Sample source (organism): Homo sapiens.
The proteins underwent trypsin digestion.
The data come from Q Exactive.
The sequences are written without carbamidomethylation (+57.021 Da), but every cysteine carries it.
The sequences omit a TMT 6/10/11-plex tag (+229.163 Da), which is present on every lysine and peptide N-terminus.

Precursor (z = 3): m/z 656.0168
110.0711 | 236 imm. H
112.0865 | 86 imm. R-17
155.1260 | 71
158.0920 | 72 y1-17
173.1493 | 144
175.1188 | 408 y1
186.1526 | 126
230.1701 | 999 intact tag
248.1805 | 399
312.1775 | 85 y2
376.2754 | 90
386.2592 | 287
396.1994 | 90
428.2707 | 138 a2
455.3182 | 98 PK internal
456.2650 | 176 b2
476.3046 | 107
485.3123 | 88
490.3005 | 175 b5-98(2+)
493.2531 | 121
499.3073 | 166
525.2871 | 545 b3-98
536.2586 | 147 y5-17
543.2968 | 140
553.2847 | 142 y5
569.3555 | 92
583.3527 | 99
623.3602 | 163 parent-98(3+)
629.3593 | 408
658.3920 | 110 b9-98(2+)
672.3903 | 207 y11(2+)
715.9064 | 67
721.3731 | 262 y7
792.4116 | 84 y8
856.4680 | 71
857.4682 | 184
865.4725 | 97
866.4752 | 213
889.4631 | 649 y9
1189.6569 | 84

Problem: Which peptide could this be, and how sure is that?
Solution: PES[Phospho]PKPAPAPGSHR (0.99)

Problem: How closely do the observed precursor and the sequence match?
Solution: The theoretical value, m/z 656.0152, yields a relative error of +2.4 ppm.

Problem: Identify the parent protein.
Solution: Serine/arginine repetitive matrix protein 2 (SRRM2, Q9UQ35), residues 438 to 451.